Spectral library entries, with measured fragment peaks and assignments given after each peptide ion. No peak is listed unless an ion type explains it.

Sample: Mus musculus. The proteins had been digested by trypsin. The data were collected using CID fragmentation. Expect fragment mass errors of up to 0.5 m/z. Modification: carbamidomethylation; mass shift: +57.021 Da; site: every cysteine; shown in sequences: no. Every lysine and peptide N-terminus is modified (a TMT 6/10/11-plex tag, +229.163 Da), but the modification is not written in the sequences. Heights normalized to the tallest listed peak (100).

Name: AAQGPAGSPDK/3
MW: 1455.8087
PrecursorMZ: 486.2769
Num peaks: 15
294.7 44 y3++
363.3 4 b6++
366.7 4 y5++
391.8 5 b7++
426.4 12 b8-H2O++
435.3 73 b8++
450.9 6 y7++
474.5 3 b9-H2O++
480.2 100 precursor-H2O+++
588.1 41 y3+
589.1 7 y3+ isotope
725.1 3 b6+
782.2 2 b7+
869.2 13 b8+
870.3 3 b8+ isotope
P(correct): 0.99